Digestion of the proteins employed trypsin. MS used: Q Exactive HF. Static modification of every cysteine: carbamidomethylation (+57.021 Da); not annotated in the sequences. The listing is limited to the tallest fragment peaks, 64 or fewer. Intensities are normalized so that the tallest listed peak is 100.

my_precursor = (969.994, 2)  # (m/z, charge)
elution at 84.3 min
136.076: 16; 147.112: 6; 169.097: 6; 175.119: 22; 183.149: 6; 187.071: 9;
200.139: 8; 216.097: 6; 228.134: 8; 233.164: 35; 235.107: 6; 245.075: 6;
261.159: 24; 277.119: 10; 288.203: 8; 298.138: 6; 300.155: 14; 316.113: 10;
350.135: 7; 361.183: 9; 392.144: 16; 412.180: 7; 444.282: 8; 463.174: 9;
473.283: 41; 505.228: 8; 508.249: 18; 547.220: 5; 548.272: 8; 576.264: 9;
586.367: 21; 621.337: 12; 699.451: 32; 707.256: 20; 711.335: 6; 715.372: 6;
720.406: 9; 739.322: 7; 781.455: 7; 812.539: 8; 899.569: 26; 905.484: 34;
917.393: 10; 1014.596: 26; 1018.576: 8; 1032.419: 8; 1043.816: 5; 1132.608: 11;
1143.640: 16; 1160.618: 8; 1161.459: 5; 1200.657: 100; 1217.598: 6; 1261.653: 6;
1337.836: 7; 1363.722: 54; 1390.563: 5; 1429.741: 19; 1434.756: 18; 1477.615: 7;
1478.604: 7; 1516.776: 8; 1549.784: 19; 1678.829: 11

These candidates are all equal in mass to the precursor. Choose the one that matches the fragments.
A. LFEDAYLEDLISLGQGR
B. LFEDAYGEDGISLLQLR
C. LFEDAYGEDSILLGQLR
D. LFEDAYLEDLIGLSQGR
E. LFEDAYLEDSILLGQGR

C. Counting the matched b and y ions gives 10 for A, 14 for B, 17 for C, 10 for D and 10 for E.

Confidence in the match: confident
Assignments:
Imm-Y: 136.076
y1+: 175.119
internal DA: 187.071
a2+: 233.164
internal AY: 235.107
internal ED: 245.075
b2+: 261.159
internal FE: 277.119
y2+: 288.203
internal EDA: 316.113
internal DAY: 350.135
internal FED: 392.144
y4+: 473.283
b4+: 505.228
a5+: 548.272
b5+: 576.264
y5+: 586.367
y6+: 699.451
y7+: 812.539
y8+: 899.569
y9+: 1014.596
y10+: 1143.640
y11+: 1200.657
y12+: 1363.722
y13+: 1434.756
y14+: 1549.784
y15+: 1678.829